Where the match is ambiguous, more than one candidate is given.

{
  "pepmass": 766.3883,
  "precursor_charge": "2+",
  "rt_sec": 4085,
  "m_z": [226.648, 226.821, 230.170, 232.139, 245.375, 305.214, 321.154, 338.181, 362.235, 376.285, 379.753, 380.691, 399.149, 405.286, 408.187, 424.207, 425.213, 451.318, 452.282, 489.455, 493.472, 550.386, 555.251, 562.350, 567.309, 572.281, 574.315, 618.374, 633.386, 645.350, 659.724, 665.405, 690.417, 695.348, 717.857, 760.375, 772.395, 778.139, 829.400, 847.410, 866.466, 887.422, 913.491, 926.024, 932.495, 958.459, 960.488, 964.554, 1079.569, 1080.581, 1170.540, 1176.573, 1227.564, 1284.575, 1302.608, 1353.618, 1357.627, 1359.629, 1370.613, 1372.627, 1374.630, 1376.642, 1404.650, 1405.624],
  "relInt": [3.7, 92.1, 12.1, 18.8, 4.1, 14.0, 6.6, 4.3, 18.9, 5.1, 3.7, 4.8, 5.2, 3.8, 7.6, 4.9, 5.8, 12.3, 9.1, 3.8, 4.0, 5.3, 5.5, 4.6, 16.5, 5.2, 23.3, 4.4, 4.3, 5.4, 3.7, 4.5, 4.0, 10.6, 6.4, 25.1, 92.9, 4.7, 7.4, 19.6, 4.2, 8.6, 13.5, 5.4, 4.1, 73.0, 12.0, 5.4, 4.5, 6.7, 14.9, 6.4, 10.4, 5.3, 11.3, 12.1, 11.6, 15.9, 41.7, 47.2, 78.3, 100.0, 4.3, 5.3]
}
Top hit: [+304.2071]-GPDADSLFSYR, 0.99
PTMs: a TMTpro tag on the N-terminus; Formula: C62[13C]7H103N15[15N]2O22; Theoretical neutral mass: 1530.7639 Da; Precursor error: -1.2 ppm; Explained intensity: 37%; Cleavages seen: 8 of 10; Order not fixed by the main ion series: P2-D3, Y10-R11
Ion assignments:
772.395,y6
958.459,y8
760.375,b5
574.315,b3
847.410,b6
362.235,b1
1170.540,y10
305.214,tag ion
960.488,b7
887.422,y7
408.187,y3-NH3
829.400,b6-H2O
321.154,y2-NH3
1176.573,b9-H2O
425.213,y3
555.251,y4-NH3
645.350,b4
399.149,PDAD internal
572.281,y4
338.181,y2
932.495,a7

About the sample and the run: Digestion was done with trypsin. Instrument: Orbitrap Fusion Lumos.